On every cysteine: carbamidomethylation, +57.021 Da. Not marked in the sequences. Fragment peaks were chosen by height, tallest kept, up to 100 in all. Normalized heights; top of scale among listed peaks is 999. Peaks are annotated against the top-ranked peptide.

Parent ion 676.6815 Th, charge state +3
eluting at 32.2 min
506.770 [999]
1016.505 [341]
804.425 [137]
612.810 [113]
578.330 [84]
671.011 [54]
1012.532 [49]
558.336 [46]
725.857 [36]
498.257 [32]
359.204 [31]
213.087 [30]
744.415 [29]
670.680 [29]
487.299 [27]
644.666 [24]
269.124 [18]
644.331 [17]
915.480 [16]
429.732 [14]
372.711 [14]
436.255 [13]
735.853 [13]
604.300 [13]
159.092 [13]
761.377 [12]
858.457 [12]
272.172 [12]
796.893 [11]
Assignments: y2 272.172, y3 359.204, y4 487.299, y5 558.336, y6 744.415, y6^2 372.711, y7 858.457, y7^2 429.732, y8 915.480, y9 1012.532, y9^2 506.770, y11^2 612.810, y13^2 725.857, y14^2 761.377, y15^2 796.893, y18^3 644.331, b4 436.255, b6 578.330, b8 804.425, b10 1016.505, y9-NH3^2 498.257, y11-NH3^2 604.300, parent-H2O^3 670.680, parent-NH3^3 671.011, PD internal 213.087, PGN internal 269.124, W immonium 159.092, y18^3+i 644.666
Proposed sequence: PPIQAAPEPDPGNWAKSPR [very high, 99%]
Mass error: +0.1 ppm | Cleavages seen: 13 of 18 | Observed mass: 2027.023 Da

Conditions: Fragmentation = HCD. No biological sample was used; the peptides were synthesised.